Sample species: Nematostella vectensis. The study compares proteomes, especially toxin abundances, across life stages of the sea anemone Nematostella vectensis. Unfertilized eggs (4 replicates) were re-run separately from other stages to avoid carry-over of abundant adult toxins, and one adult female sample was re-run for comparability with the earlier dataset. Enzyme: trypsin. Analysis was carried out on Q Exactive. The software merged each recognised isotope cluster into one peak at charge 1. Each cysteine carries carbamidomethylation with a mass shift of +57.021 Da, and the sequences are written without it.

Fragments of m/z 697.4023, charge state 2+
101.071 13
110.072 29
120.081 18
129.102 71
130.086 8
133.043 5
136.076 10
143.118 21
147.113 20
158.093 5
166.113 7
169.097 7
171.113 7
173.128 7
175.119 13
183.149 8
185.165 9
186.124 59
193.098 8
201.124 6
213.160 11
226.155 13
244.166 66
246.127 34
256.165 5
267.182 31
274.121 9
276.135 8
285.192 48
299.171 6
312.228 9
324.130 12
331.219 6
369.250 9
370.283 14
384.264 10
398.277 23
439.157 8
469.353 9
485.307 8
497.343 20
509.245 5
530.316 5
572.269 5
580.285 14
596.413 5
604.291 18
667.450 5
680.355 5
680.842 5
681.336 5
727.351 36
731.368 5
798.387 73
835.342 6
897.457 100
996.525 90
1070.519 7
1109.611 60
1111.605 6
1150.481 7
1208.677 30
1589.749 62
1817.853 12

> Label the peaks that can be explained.
immonium F (120.08), immonium Y (136.08), internal VA-CO (143.12), y1-NH3 (158.09), b2-NH3 (169.10), internal VA (171.11), y1 (175.12), internal VI-CO (185.17), b2 (186.12), internal VI (213.16), b3-H2O (267.18), b3 (285.19), internal VIV (312.23), a4 (370.28), b4 (398.28), a5 (469.35), b5 (497.34), y4 (509.25), y5 (580.29), b6 (596.41), b7 (667.45), y6 (727.35), y7 (798.39), y8 (897.46), y9 (996.53), y10 (1109.61), y11 (1208.68)

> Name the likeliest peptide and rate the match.
GKVIVVAFANYGR
Assignment confidence: 99%

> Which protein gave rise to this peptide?
SUEL-type lectin domain-containing protein (NEMVEDRAFT_v1g142168, A7T1R8), residues 13 to 25.